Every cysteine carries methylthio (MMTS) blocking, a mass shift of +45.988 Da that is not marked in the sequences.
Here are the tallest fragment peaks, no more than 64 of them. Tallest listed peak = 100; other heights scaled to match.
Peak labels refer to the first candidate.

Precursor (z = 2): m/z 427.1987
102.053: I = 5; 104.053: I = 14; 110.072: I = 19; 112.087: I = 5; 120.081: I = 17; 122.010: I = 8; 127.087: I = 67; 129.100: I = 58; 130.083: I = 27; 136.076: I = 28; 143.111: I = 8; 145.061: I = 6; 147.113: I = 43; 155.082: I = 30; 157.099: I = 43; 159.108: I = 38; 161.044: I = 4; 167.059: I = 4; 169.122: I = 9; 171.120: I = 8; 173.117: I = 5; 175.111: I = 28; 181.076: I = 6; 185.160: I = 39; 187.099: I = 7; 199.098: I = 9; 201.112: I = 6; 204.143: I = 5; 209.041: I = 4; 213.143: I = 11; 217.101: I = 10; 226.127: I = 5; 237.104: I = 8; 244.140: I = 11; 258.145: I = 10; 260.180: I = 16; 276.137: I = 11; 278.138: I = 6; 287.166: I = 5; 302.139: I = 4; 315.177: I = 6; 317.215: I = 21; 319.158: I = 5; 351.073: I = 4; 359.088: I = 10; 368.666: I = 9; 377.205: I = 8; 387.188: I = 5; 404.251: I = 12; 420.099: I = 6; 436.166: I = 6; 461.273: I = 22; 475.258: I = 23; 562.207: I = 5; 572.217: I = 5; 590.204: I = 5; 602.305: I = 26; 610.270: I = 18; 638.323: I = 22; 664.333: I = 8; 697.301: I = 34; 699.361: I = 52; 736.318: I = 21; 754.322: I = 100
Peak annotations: 147.11 -> y1; 317.22 -> y3; 404.25 -> y4; 461.27 -> y5; 610.27 -> y6; 697.30 -> y7; 754.32 -> y8; 157.10 -> b2; 736.32 -> y8-H2O; 129.10 -> a2; 258.15 -> internal SGL
Peptide call: VGSCGSGLK (confident, 99%)
Mods: only the fixed ones | Mass error: -0.6 ppm | Explained intensity: 35% | Bond coverage: 7 of 8 | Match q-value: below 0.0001 | Observed mass: 852.383 Da

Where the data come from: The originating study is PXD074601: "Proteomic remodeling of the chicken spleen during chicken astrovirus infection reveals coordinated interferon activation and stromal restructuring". Sample origin: Gallus gallus. Sample details: strain: specific-pathogen-free White Leghorn; material: spleen; time: 4 days post-infection. Cleaved with trypsin. Instrument for these spectra: Q Exactive.